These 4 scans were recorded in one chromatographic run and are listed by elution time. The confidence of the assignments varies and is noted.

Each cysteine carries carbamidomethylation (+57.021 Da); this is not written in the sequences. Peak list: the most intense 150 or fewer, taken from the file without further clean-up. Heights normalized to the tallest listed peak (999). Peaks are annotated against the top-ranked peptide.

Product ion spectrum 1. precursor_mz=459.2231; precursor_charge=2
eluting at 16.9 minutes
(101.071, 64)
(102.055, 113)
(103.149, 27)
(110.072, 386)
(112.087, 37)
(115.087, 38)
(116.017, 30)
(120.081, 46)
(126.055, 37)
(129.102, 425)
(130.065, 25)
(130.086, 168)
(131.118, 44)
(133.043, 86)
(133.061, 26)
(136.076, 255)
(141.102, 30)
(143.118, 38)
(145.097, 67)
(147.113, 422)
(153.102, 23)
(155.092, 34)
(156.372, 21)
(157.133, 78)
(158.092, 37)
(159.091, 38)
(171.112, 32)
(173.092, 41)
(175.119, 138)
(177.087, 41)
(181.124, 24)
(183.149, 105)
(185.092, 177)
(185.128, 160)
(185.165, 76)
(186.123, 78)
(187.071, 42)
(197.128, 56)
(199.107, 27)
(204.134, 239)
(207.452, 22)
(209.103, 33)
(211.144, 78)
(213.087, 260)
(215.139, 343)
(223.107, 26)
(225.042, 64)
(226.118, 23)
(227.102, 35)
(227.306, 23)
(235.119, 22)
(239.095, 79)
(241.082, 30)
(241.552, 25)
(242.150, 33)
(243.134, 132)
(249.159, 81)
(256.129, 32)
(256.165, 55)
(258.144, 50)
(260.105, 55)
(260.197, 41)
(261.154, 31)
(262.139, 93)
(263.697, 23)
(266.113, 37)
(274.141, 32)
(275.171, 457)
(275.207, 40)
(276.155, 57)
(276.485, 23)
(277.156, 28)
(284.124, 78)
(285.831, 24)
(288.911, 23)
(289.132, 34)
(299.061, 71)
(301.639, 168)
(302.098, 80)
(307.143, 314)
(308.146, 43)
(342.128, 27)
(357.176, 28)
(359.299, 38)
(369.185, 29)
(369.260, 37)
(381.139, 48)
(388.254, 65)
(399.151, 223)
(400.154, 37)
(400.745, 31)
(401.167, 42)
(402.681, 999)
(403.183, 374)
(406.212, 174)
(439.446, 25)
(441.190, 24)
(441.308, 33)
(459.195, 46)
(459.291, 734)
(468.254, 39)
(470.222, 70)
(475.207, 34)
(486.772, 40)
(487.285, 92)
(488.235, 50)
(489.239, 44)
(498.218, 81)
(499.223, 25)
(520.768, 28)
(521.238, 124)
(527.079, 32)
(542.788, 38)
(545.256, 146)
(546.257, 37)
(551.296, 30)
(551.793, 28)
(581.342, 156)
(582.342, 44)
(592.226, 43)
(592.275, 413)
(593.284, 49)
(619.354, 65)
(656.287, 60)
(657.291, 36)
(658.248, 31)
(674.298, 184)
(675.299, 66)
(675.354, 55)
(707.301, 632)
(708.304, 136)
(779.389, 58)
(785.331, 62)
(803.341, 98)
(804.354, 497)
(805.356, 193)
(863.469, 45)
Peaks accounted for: y1+ 147.11, y2+ 307.14, y3+ 406.21, y4+ 521.24, y5+ 592.28, y6+ 707.30, y7+ 804.35, y7++ 402.68, b2+ 211.14, y1-H2O+ 129.10, y1-NH3+ 130.09, y2-H2O+ 289.13, a2+ 183.15, internal-PDA 284.12, internal-DAD 302.10, internal-PDAD 399.15, internal-DADV 401.17, internal-PDADV 498.22, internal-PDADVC 658.25, immonium C(cam) 133.04, y2+ isotope 308.15, internal-PDAD isotope 400.15, y7++ isotope 403.18, internal-PDADV isotope 499.22, y5+ isotope 593.28, y6+ isotope 708.30, y7+ isotope 805.36
Proposed peptide: IPDADVCK
Probability: 99%
Matched intensity: 42%; Neutral mass: 916.432 Da; Order not fixed by the main ion series: none

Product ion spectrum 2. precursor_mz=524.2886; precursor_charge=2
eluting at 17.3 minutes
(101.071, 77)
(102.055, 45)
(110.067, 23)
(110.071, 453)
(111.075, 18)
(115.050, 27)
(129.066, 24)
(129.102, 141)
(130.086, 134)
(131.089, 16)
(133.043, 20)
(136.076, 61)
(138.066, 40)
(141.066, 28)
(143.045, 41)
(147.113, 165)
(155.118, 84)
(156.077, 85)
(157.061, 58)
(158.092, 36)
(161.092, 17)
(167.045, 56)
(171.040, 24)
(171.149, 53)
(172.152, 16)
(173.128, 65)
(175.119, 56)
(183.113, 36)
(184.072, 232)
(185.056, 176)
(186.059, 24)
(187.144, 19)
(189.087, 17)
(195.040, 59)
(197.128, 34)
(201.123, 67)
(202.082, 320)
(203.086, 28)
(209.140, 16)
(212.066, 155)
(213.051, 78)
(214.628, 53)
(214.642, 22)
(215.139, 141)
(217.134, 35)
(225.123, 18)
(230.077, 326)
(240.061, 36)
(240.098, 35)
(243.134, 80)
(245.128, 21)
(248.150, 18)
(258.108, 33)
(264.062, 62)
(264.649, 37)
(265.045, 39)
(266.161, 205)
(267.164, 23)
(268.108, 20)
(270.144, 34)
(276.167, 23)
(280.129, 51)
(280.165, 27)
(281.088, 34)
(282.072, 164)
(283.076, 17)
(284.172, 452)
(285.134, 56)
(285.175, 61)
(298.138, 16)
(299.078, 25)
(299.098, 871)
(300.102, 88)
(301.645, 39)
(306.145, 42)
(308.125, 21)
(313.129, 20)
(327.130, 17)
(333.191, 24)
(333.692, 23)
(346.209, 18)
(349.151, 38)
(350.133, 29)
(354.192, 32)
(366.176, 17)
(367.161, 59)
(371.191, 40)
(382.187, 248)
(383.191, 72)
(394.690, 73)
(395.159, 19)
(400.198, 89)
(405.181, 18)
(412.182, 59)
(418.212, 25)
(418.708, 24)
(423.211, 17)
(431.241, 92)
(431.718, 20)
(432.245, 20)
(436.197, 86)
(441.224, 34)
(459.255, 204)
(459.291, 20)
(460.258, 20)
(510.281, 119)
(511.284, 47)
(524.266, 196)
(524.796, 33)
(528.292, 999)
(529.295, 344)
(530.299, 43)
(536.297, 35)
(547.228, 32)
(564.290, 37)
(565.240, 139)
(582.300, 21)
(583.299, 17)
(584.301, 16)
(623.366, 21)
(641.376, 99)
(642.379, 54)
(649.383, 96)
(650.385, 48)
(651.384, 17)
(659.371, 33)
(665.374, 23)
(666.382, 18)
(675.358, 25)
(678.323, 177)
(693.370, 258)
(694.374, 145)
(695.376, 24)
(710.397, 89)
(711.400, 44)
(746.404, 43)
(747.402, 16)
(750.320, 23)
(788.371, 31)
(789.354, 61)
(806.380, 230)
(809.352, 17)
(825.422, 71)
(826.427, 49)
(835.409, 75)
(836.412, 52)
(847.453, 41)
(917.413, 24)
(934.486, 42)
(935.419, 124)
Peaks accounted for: y1+ 147.11, y4+ 459.26, y6+ 659.37, y7+ 746.40, y8+ 847.45, y9+ 934.49, b2+ 201.12, y1-H2O+ 129.10, y1-NH3+ 130.09, b2-H2O+ 183.11, b4-H2O+ 371.19, a2+ 173.13, immonium Q 101.07, y1-NH3+ isotope 131.09, y4+ isotope 460.26, y7+ isotope 747.40
Proposed peptide: ISTSSIPSQK
Probability: 90%
Matched intensity: 10%; Neutral mass: 1046.563 Da; Order not fixed by the main ion series: S5-I6, P7-Q9
Further peaks fit a co-eluting peptide: IEQLECTR (2+, m/z 524.76): y1+ 175.12, b2+ 243.13, y2+ 276.17, y3+ 436.20, y4+ 565.24, y5+ 678.32, y6+ 806.38, y7+ 935.42

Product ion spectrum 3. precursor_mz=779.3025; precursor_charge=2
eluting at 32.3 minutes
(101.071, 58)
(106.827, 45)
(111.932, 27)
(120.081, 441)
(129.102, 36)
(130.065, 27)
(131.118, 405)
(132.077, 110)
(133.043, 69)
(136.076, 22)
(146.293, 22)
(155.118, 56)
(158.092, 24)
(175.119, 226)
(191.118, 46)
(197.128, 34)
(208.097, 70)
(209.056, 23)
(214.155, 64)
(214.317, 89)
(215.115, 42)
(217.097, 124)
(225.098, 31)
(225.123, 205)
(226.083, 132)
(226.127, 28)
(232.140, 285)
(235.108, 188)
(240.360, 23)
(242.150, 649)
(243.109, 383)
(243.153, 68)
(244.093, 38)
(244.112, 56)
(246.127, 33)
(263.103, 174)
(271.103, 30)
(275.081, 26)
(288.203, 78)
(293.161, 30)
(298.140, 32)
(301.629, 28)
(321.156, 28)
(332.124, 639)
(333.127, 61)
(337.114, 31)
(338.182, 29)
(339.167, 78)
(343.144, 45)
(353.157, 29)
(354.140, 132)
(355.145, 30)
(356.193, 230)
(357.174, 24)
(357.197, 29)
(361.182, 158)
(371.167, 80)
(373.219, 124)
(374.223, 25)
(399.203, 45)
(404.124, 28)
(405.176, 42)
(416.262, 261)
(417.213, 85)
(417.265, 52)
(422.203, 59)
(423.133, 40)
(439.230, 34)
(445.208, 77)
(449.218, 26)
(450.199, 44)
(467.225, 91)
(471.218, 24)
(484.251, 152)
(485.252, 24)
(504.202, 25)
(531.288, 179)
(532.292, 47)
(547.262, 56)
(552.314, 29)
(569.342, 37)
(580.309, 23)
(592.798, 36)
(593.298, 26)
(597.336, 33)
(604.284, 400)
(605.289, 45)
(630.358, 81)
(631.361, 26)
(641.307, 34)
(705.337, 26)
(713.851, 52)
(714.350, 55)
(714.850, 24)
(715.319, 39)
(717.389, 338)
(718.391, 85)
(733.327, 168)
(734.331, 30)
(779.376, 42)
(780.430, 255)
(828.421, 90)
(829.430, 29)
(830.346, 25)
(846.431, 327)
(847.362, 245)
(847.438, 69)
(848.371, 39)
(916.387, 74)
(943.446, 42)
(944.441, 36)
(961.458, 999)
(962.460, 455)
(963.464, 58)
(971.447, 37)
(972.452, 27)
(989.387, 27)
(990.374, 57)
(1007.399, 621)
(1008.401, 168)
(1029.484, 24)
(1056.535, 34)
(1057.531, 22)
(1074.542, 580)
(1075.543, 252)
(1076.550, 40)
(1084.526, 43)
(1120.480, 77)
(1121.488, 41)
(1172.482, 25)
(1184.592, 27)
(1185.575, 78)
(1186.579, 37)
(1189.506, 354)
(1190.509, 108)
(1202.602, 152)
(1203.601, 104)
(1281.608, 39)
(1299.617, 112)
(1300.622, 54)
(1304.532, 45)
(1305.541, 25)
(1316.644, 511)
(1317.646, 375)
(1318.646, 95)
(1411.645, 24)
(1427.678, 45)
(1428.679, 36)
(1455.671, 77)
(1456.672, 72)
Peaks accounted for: no assignments
Proposed peptide: none found
Neutral mass: 1556.590 Da

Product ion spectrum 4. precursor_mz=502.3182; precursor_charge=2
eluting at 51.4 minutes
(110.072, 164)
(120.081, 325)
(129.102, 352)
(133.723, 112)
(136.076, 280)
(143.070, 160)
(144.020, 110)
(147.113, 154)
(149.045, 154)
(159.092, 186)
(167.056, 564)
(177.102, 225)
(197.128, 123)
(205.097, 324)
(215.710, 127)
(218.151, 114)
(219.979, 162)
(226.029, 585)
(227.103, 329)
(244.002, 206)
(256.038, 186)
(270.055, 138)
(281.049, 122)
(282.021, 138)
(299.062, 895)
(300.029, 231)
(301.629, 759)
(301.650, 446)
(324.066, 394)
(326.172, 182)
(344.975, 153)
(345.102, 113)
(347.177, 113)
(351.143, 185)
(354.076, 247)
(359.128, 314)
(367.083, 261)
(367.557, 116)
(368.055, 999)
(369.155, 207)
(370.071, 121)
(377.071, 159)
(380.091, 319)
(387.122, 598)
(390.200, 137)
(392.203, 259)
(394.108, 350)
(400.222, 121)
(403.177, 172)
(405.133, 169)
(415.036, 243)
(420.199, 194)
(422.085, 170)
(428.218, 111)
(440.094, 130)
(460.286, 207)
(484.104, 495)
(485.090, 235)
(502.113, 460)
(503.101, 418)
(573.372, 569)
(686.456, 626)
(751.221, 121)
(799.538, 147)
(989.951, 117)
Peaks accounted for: y4+ 460.29, y5+ 573.37, y6+ 686.46, y7+ 799.54, b2+ 205.10, a2+ 177.10, immonium F 120.08
Proposed peptide: GFILLATLR
Probability: 75%
Neutral mass: 1002.622 Da

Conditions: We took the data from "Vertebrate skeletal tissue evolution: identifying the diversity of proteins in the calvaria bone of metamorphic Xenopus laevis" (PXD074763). Taxonomy: Xenopus laevis. Recorded for this sample: material: calvaria bone (frontoparietal); time: stage NF60 (metamorphic tadpole). The proteins underwent trypsin digestion. Spectra from Q Exactive HF-X, fragmentation method HCD.